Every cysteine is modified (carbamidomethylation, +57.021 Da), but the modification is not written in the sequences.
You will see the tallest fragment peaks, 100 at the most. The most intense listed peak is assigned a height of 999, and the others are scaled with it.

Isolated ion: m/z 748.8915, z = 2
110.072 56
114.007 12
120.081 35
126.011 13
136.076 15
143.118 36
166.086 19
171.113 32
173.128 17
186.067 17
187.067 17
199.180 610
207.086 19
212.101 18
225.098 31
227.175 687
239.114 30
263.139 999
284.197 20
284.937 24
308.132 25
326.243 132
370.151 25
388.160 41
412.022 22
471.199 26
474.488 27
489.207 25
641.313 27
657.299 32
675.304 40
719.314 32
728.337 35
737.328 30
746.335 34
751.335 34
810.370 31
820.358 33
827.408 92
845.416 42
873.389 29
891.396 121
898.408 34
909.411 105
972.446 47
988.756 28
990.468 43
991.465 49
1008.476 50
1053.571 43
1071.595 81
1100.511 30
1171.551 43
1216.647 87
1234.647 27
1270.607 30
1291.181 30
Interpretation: LLVATTFTHSYPF (0.99)
Formula: C73H105N15O19; Mass error: -1.8 ppm; Bond coverage: 8 of 12; Species: Homo sapiens
Peak labels: immonium H 110.07 | immonium F 120.08 | immonium Y 136.08 | internal VA-CO 143.12 | y1+ 166.09 | internal VA 171.11 | a2+ 199.18 | internal HS-H2O 207.09 | internal HS 225.10 | b2+ 227.18 | internal TH 239.11 | y2+ 263.14 | internal LVA 284.20 | b3+ 326.24 | internal HSY-H2O 370.15 | internal HSY 388.16 | internal THSY 489.21 | y6+ 751.34 | y7+ 898.41 | b10-H2O+ 1053.57 | b10+ 1071.60 | y9+ 1100.51 | y10+ 1171.55 | b11-H2O+ 1216.65 | b11+ 1234.65 | y11+ 1270.61

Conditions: In terms of species, the sample is from Homo sapiens. Fragmentation mode: HCD.